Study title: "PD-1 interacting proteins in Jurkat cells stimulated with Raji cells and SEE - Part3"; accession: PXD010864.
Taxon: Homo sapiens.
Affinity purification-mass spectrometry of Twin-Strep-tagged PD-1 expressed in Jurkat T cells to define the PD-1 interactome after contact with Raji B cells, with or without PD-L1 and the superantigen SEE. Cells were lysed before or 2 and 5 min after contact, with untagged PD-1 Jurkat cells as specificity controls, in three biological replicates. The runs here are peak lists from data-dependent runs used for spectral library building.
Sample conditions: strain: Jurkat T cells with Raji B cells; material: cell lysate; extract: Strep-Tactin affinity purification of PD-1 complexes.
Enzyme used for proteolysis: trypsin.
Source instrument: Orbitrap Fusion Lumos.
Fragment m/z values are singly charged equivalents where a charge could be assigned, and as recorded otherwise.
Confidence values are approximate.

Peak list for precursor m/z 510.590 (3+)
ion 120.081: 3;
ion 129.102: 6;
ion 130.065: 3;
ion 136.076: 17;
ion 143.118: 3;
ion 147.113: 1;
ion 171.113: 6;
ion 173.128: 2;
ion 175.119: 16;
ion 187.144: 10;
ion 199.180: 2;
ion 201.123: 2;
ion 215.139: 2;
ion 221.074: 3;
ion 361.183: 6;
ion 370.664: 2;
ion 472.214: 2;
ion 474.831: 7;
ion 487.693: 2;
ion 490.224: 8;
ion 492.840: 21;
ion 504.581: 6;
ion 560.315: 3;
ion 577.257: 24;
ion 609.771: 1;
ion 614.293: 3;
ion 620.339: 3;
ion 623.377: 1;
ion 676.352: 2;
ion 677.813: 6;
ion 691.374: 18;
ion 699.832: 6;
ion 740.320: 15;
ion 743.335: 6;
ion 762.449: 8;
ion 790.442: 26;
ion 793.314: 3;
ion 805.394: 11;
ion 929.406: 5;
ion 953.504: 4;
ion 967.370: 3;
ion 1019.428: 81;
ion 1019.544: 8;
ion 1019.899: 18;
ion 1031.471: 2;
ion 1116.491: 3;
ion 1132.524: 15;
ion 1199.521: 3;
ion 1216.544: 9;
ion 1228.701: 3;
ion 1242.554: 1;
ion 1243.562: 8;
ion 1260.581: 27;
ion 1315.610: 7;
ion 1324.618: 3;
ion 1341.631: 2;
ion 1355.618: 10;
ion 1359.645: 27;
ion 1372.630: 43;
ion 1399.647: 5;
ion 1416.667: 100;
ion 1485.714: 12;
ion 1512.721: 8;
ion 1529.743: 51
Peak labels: no assignments
Proposed peptides: unidentified